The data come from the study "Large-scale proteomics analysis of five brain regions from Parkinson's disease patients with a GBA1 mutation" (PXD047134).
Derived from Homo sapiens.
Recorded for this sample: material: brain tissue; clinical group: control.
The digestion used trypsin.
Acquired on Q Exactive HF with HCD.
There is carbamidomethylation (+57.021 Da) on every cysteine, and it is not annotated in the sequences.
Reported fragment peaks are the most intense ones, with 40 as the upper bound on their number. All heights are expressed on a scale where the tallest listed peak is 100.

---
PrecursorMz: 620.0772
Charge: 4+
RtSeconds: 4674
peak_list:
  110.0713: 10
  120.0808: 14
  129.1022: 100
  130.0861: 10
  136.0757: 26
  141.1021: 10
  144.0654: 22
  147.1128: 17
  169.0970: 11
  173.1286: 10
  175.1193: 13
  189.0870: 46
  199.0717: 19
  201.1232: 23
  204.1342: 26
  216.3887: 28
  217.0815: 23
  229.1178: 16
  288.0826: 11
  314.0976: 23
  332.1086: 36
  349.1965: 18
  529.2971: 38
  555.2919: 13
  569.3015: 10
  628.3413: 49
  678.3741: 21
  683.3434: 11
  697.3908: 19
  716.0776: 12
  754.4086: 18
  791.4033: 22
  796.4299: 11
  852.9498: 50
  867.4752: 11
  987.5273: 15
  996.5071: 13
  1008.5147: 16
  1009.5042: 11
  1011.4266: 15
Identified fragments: y_1 (147.1128) | y_2 (204.1342) | y_5 (529.2971) | y_7 (697.3908) | y_7++ (349.1965) | y_16++ (852.9498) | y_19+++ (678.3741) | y_21+++ (754.4086) | b_2 (217.0815) | b_3 (332.1086) | y_1-H2O (129.1022) | y_1-NH3 (130.0861) | b_2-H2O (199.0717) | b_3-H2O (314.0976) | a_2 (189.0870) | internal-PA-CO (141.1021) | internal-PA (169.0970) | internal-IS-CO (173.1286) | internal-IS (201.1232) | internal-DI (229.1178)
Likeliest peptide: DTDISIKPEGVREPDKPAPVEGK
Estimated confidence: 90%
Not ruled out: none in contention
Mods: none; Calculated mass: 2476.2809 Da; Precursor mass error: -0.5 ppm; Explained intensity: 62%; Cleavages seen: 8 of 22; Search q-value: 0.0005; Protein match: Reticulon-1 (RTN1, Q16799); Protein's organism: Homo sapiens; Precursor neutral mass: 2476.280 Da